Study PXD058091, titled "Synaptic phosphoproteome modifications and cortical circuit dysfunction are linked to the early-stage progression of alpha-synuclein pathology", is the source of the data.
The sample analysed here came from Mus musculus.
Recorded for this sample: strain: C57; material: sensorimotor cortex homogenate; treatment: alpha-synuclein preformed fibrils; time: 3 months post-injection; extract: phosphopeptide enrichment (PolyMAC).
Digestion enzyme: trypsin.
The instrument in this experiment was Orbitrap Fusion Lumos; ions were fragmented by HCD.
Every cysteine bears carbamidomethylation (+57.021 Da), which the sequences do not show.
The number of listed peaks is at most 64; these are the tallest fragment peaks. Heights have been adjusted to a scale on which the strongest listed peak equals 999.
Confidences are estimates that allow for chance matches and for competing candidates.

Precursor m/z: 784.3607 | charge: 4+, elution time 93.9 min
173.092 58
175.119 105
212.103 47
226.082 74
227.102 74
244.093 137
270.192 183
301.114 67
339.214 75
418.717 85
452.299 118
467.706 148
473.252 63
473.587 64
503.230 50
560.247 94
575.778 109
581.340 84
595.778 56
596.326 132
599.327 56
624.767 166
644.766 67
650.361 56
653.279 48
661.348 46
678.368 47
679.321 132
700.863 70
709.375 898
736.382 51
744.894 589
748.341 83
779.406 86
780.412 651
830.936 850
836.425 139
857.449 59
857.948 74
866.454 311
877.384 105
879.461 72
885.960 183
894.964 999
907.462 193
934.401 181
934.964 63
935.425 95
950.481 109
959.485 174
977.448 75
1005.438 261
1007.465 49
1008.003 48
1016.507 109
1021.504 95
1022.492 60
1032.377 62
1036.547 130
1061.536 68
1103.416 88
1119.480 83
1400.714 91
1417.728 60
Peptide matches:
1. RLS(+79.97)LES(+79.97)EGANEGATAAPELSALEEAFRR (99%)
Modified residues: phosphorylation on S3 and phosphorylation on S6 | Formula: C125H206N38O52P2 | Calculated monoisotopic mass: 3133.4119 Da | Share of listed intensity explained: 83% | Backbone bonds with an ion: 14 of 27 | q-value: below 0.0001 | Source protein: Tubulin polymerization-promoting protein (Tppp, Q7TQD2) | Location: 29-56 | Species: Mus musculus | Precursor neutral mass: 3133.414 Da | Order taken from the database: R1-L2, S3-E5, S6-G8, P17-E18, L19-E23, E24-R27
Annotation: 173.092 internal AT; 175.119 y1; 226.082 internal NE-H2O; 227.102 internal PE; 244.093 internal NE; 270.192 b2; 301.114 internal NEG; 339.214 b3-H3PO4; 452.299 b4-H3PO4; 467.706 b8-H3PO4(2+); 473.252 y12(3+); 473.587 y12(3+)+i; 560.247 b10-H3PO4(2+); 581.340 b5-H3PO4; 596.326 y10(2+); 624.767 b11-H3PO4(2+); 653.279 b12-H3PO4(2+); 678.368 y5; 679.321 b5; 700.863 y12-NH3(2+); 709.375 y12(2+); 736.382 y13-NH3(2+); 744.894 y13(2+); 748.341 b6-H3PO4; 780.412 y14(2+); 830.936 y15(2+); 857.449 y16-H2O(2+); 857.948 y16-NH3(2+); 866.454 y16(2+); 877.384 b7-H3PO4; 885.960 y17-H2O(2+); 894.964 y17(2+); 934.401 b8-H3PO4; 950.481 y18-H2O(2+); 959.485 y18(2+); 1005.438 b9-H3PO4; 1008.003 y19-NH3(2+); 1016.507 y19(2+); 1032.377 b8; 1061.536 y9-NH3; 1103.416 b9; 1119.480 b10-H3PO4; 1400.714 y12-NH3